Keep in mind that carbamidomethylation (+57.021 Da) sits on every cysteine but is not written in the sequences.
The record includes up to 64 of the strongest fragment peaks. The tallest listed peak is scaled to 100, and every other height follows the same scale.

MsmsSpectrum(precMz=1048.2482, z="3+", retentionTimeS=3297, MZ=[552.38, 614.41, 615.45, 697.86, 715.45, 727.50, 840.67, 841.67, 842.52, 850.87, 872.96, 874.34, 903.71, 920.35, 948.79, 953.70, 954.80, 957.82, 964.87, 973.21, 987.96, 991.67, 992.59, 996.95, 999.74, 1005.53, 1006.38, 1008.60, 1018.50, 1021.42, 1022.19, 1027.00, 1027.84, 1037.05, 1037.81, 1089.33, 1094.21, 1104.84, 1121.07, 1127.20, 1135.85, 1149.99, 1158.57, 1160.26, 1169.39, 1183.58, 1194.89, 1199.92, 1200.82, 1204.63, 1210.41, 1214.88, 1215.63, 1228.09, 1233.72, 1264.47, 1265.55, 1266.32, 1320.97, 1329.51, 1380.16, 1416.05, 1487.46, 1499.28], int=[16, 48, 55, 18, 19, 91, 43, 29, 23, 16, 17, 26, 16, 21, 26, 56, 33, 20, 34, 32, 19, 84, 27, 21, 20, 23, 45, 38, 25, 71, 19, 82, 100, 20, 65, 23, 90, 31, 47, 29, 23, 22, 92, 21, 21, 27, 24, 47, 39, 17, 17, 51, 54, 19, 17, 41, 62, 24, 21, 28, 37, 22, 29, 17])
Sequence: VAESTQVLELPFKGDDITM[Oxidation]VLILPKLEK
Confidence in the match: unlikely, 35%
Next best: VAESTQVLELP[Oxidation]FKGDDITMVLILPKLEK (unlikely, 5%); something unlisted (possible, 60%)
What each peak is (first sequence): y5 = 614.41, b7 = 715.45, y6 = 727.50, y7 = 840.67, y7 isotope = 841.67, y25^3+ = 948.79, y8 = 953.70, y8 isotope = 954.80, y26^3+ = 991.67, b27^3+ = 999.74, y18^2+ or b19-H2O^2+ = 1037.05, y20^2+ = 1158.57, y10 = 1199.92, y10 isotope = 1200.82, y21^2+ = 1214.88, y22^2+ = 1264.47, b23^2+ = 1265.55, b27^2+ = 1499.28

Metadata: Source species: Staphylococcus aureus. Sample conditions: genotype: wild type; treatment: albumin bait; extract: albumin pull-down. Enzyme used for proteolysis: trypsin. Instrument = LTQ Orbitrap Elite; fragmentation = CID. Fragments were measured at unit resolution, so match them within 0.5 m/z.